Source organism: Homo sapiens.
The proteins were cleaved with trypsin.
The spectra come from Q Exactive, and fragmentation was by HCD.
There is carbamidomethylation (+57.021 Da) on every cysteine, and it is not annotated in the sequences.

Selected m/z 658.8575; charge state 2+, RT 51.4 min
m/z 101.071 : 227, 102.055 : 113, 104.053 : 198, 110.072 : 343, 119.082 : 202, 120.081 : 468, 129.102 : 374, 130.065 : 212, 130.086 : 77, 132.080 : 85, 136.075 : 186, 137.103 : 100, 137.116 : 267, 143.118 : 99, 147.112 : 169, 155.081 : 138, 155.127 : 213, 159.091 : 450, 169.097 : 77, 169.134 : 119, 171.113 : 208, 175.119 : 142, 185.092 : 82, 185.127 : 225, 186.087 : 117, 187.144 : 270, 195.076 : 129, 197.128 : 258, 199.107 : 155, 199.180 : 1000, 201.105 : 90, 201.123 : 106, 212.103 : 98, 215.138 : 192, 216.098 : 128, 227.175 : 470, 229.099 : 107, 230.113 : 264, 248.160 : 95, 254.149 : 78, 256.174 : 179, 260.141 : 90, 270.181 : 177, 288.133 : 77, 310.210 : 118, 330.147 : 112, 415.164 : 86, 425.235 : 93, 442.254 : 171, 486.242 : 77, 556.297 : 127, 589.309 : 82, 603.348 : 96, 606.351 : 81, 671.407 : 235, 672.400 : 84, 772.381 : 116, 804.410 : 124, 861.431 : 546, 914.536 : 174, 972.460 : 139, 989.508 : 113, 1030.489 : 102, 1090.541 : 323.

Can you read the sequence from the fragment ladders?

The neutral mass is 1315.700 Da for the 2+ precursor at m/z 658.8575.

y series read C-terminus first; origin at water plus a proton (19.018):
y1 155.127: +136.109 = K(+8.01)
y2 256.174: +101.047 = T
y3 442.254: +186.080 = W
y4 556.297: +114.043 = N
y6 804.410: +248.113 = a gap, perhaps F + T
y7 861.431: +57.021 = G
y9 1090.541: +229.110 = a gap, perhaps Q + T
From the last y ion up to MH+: 226.17 = a gap consistent with L/I + L/I

Result: [gap 226.17][gap 229.110]G[gap 248.113]NWTK(+8.01), incomplete where a mass is shown.

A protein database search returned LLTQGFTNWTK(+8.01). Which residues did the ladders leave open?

LL accounts for the 226.17 gap (calc. 226.168).
TQ accounts for the 229.110 gap (calc. 229.106).
FT accounts for the 248.113 gap (calc. 248.116).
The whole peptide comes to 1315.702 Da, against 1315.700 measured.

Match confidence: 0.99
Fragment assignments:
* 199.180 = a2
* 861.431 = y7
* 227.175 = b2
* 120.081 = imm. F
* 159.091 = imm. W
* 1090.541 = y9
* 137.116 = y1-H2O
* 101.071 = imm. Q
* 155.127 = y1
* 256.174 = y2
* 442.254 = y3
* 972.460 = y8-NH3
* 556.297 = y4
* 804.410 = y6
* 310.210 = b3-H2O
* 486.242 = y8-H2O++